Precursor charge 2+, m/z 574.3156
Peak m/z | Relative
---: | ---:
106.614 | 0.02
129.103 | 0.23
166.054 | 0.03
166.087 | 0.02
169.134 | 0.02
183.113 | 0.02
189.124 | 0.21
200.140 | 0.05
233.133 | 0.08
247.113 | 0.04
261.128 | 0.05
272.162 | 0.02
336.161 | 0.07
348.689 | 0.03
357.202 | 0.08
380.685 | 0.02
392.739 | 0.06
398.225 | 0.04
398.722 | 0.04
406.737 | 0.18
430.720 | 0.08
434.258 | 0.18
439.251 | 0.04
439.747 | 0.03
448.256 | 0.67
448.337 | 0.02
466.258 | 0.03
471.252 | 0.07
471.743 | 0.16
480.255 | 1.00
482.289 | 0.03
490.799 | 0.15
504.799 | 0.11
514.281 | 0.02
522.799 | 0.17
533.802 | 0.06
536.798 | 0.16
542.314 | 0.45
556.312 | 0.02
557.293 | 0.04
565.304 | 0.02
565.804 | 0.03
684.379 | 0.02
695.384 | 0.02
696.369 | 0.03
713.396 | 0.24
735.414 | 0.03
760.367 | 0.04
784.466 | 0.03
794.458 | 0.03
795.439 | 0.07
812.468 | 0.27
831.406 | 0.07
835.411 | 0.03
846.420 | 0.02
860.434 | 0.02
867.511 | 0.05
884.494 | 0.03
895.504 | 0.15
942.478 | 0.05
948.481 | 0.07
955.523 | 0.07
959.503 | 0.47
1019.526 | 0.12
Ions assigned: 189.124: y2, 336.161: y3, 948.481: y8, 1019.526: y9, 200.140: b2, 713.396: b6, 357.202: b6^2+, 812.468: b7, 406.737: b7^2+, 959.503: b8, 480.255: b8^2+, 536.798: b9^2+, 272.162: y3-CH4SO, 884.494: y8-CH4SO, 955.523: y9-CH4SO, 183.113: b2-NH3, 695.384: b6-H2O, 696.369: b6-NH3, 348.689: b6-NH3^2+, 794.458: b7-H2O, 795.439: b7-NH3, 398.225: b7-NH3^2+, 895.504: b8-CH4SO, 942.478: b8-NH3, 471.252: b8-H2O^2+, 471.743: b8-NH3^2+, 784.466: a7, 542.314: precursor-CH4SO^2+, 565.304: precursor-H2O^2+, 565.804: precursor-NH3^2+, 233.133: int. M(+15.99)I-CO, 247.113: int. VM(+15.99), 261.128: int. M(+15.99)I
Matches:
1. KAIREDVM(+15.99)IG, 99%
Neutral mass: 1146.617 Da

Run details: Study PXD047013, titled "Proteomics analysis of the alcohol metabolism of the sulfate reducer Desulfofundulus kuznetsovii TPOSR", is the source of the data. This one is from Desulfofundulus sp. TPOSR. Sample details: strain: TPOSR (DSM 110707); genome: GCF_011393055.1; material: cells; treatment: methanol (20 mM) as electron donor; time: mid-exponential phase. Digestion protease: trypsin. Instrument and fragmentation method: Orbitrap Exploris 480, HCD.